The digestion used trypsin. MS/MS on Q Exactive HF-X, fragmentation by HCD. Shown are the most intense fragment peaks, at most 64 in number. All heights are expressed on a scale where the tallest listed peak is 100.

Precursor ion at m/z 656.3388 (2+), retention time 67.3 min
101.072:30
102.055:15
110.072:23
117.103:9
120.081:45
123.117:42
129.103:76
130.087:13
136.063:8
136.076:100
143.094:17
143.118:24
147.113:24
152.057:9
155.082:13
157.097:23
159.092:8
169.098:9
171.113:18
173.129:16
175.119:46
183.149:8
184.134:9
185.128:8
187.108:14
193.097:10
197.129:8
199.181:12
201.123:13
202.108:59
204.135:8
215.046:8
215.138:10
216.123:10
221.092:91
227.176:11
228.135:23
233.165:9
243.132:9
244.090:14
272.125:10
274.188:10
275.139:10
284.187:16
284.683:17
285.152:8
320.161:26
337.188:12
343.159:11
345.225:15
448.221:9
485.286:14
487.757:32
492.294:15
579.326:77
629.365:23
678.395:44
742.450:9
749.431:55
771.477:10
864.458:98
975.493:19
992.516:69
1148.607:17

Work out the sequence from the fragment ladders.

The precursor has m/z 656.3388 and charge 2+, which gives a neutral mass of 1310.663 Da.

The y series goes from the C-terminus, and its starting value is water plus a proton (19.018):
y1 175.119: +156.101 = R
y2 274.188: +99.069 = V
y3 345.225: +71.037 = A
y4 492.294: +147.069 = F
y5 579.326: +87.032 = S
y6 678.395: +99.069 = V
y7 749.431: +71.036 = A
y8 864.458: +115.027 = D
y9 992.516: +128.058 = Q
y? 1148.607: +156.091 = a gap that may be R, or G + V (this step gives no order)
From the last y ion up to MH+: 163.06 = Y

Reading the b ions from the N-terminus, with a proton (1.007) as the start:
b2 221.092: +220.085 = a gap that may be G + Y (this step gives no order)
b3 320.161: +99.069 = V
b4 448.221: +128.060 = Q

From b 221.092, y 1148.607 and the neutral mass: 57.02 = G

The match is YGVQDAVSFAVR (calculated mass 1310.662 Da).

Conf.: 0.99
Ion assignments: y1+ 175.119 | y2+ 274.188 | y3+ 345.225 | y4+ 492.294 | y5+ 579.326 | y6+ 678.395 | y7+ 749.431 | y8+ 864.458 | y9+ 992.516 | y11+ 1148.607 | b2+ 221.092 | b3+ 320.161 | b4+ 448.221 | y9-NH3+ 975.493 | y9-H2O++ 487.757 | a2+ 193.097 | internal GV-CO 129.103 | internal AV-CO 143.118 | internal GV 157.097 | internal VS-H2O 169.098 | internal AV 171.113 | internal VS 187.108 | internal VQ 228.135 | internal VQD 343.159 | Imm-Q 101.072 | Imm-F 120.081 | Imm-Y 136.076